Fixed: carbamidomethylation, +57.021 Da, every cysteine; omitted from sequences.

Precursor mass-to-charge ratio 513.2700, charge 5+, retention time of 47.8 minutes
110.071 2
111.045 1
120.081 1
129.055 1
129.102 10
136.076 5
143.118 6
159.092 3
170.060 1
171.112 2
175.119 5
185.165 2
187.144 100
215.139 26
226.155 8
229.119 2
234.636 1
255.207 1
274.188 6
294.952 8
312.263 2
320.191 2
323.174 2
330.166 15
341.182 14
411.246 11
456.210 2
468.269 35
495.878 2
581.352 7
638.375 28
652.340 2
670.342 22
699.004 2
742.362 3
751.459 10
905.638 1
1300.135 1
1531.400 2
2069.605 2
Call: TLDPKDWKNQDHYAVLGLGHVR - 90%
Formula: C115H176N34O33; Theoretical neutral mass: 2561.3139 Da; Precursor error: -0.1 ppm; Protein: DnaJ homolog subfamily C member 2 (DNAJC2, Q99543); Location: 78-99; Species: Homo sapiens; Precursor neutral mass: 2561.314 Da
Identified fragments:
110.071 H immonium
136.076 Y immonium
143.118 int(AV-CO)
159.092 W immonium
171.112 int(AV)
175.119 y1
187.144 a2
215.139 b2
226.155 int(PK)
229.119 int(LD)
234.636 y4(2+)
274.188 y2
330.166 b3
341.182 int(DPK)
411.246 y3
456.210 int(DPKD)
468.269 y4
581.352 y5
638.375 y6
670.342 b6
751.459 y7

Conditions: organism=Homo sapiens. Proteolysis: trypsin. Fragmented using HCD.